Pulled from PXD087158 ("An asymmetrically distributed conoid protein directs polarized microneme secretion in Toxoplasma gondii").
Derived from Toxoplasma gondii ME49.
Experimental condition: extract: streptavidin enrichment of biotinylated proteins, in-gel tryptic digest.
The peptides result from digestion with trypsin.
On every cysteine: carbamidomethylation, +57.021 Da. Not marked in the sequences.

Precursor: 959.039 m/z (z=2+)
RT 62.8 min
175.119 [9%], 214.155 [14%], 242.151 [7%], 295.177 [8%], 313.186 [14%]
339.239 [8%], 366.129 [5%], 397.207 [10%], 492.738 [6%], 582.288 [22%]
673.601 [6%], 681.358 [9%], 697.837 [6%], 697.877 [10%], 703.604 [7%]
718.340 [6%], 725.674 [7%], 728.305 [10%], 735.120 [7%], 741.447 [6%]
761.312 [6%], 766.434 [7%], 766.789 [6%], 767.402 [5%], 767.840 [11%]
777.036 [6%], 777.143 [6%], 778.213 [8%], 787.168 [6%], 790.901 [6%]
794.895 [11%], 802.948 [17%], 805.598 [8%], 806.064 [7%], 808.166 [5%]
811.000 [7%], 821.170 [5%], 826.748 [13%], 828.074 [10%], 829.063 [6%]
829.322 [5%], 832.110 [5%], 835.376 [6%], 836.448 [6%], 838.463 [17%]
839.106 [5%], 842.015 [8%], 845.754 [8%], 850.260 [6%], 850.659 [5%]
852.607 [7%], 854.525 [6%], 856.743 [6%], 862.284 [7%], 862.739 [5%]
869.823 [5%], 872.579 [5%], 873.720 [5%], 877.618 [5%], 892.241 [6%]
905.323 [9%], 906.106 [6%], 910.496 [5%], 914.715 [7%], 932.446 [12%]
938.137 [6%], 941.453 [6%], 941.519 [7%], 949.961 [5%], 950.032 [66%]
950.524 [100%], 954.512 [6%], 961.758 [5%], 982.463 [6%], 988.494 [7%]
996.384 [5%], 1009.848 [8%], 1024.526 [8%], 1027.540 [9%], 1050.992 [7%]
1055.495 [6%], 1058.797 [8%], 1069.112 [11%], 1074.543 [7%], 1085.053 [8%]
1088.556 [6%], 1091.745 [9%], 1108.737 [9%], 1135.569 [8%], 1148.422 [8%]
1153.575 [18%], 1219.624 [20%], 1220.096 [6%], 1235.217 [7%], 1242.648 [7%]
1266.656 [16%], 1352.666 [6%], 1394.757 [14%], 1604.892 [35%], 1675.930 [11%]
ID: QIAPIKLEETIVGQYSK
Estimated confidence: 99%
Modifications: none
Chemical formula: C87H145N21O27
Explained intensity: 42%
Bond coverage: 9 of 16
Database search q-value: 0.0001
Protein's organism: Toxoplasma gondii
Measured neutral mass: 1916.063 Da
Order not fixed by the main ion series: Q1-I2, P4-I5, E9-I11, G13-Q14, Y15-K17
Peak identities: 214.155 a2 | 242.151 b2 | 295.177 b3-H2O | 313.186 b3 | 339.239 internal PIK | 397.207 y3 | 582.288 y5 | 681.358 y6 | 697.877 y12^2 | 802.948 y14^2 | 838.463 y15^2 | 950.032 prec-H2O^2 | 950.524 prec-NH3^2 | 1024.526 y9 | 1135.569 y10-H2O | 1153.575 y10 | 1266.656 y11 | 1394.757 y12 | 1604.892 y14 | 1675.930 y15